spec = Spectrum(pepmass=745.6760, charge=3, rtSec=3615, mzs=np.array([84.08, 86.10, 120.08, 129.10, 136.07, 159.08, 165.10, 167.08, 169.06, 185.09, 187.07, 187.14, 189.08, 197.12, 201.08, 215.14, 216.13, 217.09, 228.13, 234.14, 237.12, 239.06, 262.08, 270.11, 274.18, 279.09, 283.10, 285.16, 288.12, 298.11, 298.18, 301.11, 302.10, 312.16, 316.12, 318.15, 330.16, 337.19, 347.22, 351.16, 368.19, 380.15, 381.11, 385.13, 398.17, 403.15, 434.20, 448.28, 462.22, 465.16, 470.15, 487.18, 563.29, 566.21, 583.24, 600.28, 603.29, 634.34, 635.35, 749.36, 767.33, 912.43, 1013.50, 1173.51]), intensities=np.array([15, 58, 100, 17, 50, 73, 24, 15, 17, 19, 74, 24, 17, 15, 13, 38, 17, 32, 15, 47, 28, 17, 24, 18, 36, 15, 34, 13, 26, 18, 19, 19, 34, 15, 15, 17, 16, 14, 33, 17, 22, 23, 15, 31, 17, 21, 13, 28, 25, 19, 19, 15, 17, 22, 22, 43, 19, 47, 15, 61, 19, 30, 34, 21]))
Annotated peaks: 234.14 y2 | 347.22 y3 | 448.28 y4 | 563.29 y5 | 634.34 y6 | 749.36 y7 | 912.43 y8 | 1013.50 y9 | 1173.51 y10 | 187.07 b2 | 316.12 b3 | 487.18 b5 | 600.28 b6 | 129.10 y1-H2O | 216.13 y2-H2O | 169.06 b2-H2O | 298.11 b3-H2O | 470.15 b5-NH3 | 583.24 b6-NH3 | 159.08 a2 | 288.12 a3 | 187.14 IT-CO internal | 201.08 AE internal | 215.14 IT internal | 217.09 DT internal | 228.13 NI internal | 262.08 C[Carbamidomethyl]T internal | 283.10 EGN-H2O internal | 285.16 GNI internal | 301.11 EGN internal | 302.10 DAD internal | 312.16 DTL-H2O internal | 330.16 DTL internal | 380.15 TYD internal | 403.15 DADT internal | 465.16 YDAD internal | 84.08 immonium K-NH3 | 86.10 immonium L/I | 120.08 immonium F | 136.07 immonium Y
Rank 1: DAEGNITTIFC[Carbamidomethyl]TYDADTLSK
Confidence in the match: 0.99
PTMs: carbamidomethylation on C11; Formula: C95H147N23O37S; Calculated monoisotopic mass: 2234.0049 Da; Mass error: +0.6 ppm; Bond coverage: 13 of 19; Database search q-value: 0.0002; Observed mass: 2234.006 Da

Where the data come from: Phosphopeptide enrichment by HAMMOC (hydroxy acid-modified metal oxide chromatography) followed by LC-MS/MS; some runs analyse a precipitate fraction. The protease used was trypsin.